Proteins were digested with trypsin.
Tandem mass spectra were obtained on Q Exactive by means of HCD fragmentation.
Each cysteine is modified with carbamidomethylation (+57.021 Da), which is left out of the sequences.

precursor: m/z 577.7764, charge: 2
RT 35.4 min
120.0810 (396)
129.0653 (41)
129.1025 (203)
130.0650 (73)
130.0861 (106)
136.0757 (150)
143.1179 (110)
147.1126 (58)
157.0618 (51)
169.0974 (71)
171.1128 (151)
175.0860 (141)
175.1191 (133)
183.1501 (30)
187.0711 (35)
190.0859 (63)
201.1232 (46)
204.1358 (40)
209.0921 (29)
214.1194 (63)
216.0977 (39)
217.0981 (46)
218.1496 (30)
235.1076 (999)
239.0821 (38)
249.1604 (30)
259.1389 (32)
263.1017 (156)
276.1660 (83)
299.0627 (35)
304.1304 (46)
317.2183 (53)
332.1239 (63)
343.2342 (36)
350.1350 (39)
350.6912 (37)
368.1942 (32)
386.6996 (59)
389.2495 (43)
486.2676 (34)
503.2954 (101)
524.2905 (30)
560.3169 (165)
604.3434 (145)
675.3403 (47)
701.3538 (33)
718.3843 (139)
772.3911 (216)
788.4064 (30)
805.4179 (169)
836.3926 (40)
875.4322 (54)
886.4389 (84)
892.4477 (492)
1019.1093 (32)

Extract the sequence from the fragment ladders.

The neutral mass of the precursor (m/z 577.7764, 2+) is 1153.538 Da.

y ions read from the C-terminal end; the starting point is water plus a proton (19.018):
y1 175.1191: +156.1013 = R
y2 276.1660: +101.0469 = T
y3 389.2495: +113.0835 = L/I
y4 503.2954: +114.0459 = N
y5 604.3434: +101.0480 = T
y6 718.3843: +114.0409 = N
y7 805.4179: +87.0336 = S
y8 892.4477: +87.0298 = S
Interval from the last y ion to the full peptide (MH+): 262.10 = a mass that would fit D + F, or M + M

From the N-terminus, the b series, with one proton (1.007) as its origin:
b2 263.1017: +262.0944 = a mass that would fit D + F, or M + M
b3 350.1350: +87.0333 = S

Partial sequence: [262.0944]SSNTNLTR. Mass does not tell L from I, so L stands for either.

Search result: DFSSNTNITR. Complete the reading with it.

The gap of 262.0944 is DF, calculated 262.095.
The peptide's calculated mass is 1153.536 Da.

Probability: 0.99
Explained peaks: 120.08 immonium F; 175.12 y1; 216.10 internal NT; 235.11 a2; 259.14 y2-NH3; 263.10 b2; 276.17 y2; 332.12 b3-H2O; 350.14 b3; 350.69 y6-H2O^2; 389.25 y3; 486.27 y4-NH3; 503.30 y4; 604.34 y5; 701.35 y6-NH3; 718.38 y6; 805.42 y7; 875.43 y8-NH3; 892.45 y8